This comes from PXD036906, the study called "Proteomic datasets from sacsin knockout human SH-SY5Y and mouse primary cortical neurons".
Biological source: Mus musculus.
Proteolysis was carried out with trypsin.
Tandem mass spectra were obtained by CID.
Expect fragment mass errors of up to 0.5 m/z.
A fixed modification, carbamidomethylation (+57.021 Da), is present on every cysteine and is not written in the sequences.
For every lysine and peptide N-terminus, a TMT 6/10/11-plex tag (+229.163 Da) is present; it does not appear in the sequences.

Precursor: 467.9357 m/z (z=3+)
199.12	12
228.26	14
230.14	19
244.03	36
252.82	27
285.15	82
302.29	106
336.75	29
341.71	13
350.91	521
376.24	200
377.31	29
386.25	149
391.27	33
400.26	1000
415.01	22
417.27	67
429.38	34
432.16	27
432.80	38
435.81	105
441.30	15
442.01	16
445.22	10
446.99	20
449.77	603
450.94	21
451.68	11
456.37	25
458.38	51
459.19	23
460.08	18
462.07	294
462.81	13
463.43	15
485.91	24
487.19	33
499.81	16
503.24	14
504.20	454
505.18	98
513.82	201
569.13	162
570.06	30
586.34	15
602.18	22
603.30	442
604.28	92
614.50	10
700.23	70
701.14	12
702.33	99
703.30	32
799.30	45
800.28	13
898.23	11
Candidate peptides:
  SDHMVVQK, probability 99%
PTMs: only the fixed ones
Elemental formula: C55[13C]8H106N14[15N]2O17S
Calculated mass: 1400.7852 Da
Matched intensity: 85%
Bonds covered: 6 of 7
From protein: AP-3 complex subunit beta-2 (Ap3b2, Q9JME5)
Location: 1007-1014
Precursor neutral mass: 1400.785 Da
Residues whose order the peaks leave open: S1-D2
Ions assigned:
| m/z | ion |
|---|---|
| 376.24 | y1 +K |
| 504.20 | y2 +Q |
| 603.30 | y3 +V |
| 302.29 | y3^2+ |
| 702.33 | y4 +V |
| 417.27 | y5^2+ +M |
| 485.91 | y6^2+ +H |
| 432.16 | b2 +SD |
| 569.13 | b3 +H |
| 285.15 | b3^2+ |
| 700.23 | b4 +M |
| 350.91 | b4^2+ |
| 799.30 | b5 +V |
| 400.26 | b5^2+ |
| 449.77 | b6^2+ +V |
| 513.82 | b7^2+ +Q |
| 487.19 | y2-17 |
| 391.27 | b5-18^2+ |
| 462.07 | precursor-18^3+ |
| 377.31 | y1 M+1 |
| 505.18 | y2 M+1 |
| 570.06 | b3 M+1 |
| 604.28 | y3 M+1 |
| 701.14 | b4 M+1 |
| 703.30 | y4 M+1 |
| 800.28 | b5 M+1 |